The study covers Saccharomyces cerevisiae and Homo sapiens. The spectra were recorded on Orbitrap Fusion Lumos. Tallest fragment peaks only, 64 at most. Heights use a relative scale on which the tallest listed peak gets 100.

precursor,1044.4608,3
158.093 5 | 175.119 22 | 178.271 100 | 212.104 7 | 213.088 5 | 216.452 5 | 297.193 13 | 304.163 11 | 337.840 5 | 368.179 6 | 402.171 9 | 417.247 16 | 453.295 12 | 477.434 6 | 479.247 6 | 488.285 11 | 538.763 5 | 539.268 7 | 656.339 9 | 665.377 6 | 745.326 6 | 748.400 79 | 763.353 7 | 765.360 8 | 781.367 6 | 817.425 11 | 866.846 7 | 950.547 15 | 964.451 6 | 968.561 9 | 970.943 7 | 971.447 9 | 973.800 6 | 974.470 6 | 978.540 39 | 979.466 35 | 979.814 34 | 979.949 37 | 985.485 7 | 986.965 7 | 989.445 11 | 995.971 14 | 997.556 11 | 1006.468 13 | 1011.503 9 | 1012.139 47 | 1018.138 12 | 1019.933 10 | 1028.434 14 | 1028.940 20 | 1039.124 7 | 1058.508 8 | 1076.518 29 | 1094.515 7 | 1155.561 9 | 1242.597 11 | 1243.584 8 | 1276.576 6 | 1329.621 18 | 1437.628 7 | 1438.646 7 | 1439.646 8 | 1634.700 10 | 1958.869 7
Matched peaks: no assignments
Proposed peptides: unidentified
Precursor neutral mass: 3130.361 Da